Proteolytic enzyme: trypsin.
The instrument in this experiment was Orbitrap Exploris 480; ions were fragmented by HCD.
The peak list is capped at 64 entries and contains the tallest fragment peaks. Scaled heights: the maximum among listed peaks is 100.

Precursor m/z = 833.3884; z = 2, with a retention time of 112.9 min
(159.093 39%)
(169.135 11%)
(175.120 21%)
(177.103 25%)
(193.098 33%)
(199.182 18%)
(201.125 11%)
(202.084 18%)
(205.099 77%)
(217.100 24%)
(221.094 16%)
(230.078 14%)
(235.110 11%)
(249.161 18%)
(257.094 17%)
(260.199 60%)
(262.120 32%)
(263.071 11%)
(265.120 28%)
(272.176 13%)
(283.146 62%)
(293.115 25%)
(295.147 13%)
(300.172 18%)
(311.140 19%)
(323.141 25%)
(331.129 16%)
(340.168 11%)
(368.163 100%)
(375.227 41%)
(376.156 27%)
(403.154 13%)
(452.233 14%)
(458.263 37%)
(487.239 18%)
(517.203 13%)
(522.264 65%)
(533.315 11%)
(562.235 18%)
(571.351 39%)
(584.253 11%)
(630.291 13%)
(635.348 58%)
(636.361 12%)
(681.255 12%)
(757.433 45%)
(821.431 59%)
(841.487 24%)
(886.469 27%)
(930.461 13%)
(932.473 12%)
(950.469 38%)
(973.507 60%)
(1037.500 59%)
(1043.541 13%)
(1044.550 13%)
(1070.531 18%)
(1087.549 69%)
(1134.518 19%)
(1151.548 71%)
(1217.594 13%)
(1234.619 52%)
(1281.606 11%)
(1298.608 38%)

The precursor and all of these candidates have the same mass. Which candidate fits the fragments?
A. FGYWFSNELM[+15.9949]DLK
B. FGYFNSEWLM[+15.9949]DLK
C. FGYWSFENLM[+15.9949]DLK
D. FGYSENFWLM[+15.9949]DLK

Candidate B. Matched fragment ions of the b and y series: 7 for A, 11 for B, 7 for C and 8 for D.

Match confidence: very strong
Peak annotations: 159.093 = immonium W; 177.103 = a2; 193.098 = int(GY-CO); 202.084 = int(NS); 205.099 = b2; 221.094 = int(GY); 260.199 = y2; 262.120 = int(FN); 263.071 = int(M[+15.9949]D); 272.176 = int(WL-CO); 283.146 = int(YF-CO); 300.172 = int(WL); 311.140 = int(YF); 331.129 = int(NSE); 340.168 = a3; 368.163 = b3; 375.227 = y3; 376.156 = int(LM[+15.9949]D); 458.263 = y4-CH4SO; 522.264 = y4; 562.235 = int(WLM[+15.9949]D); 571.351 = y5-CH4SO; 635.348 = y5; 757.433 = y6-CH4SO; 821.431 = y6; 886.469 = y7-CH4SO; 950.469 = y7; 973.507 = y8-CH4SO; 1037.500 = y8; 1087.549 = y9-CH4SO; 1134.518 = y9-NH3; 1151.548 = y9; 1234.619 = y10-CH4SO; 1298.608 = y10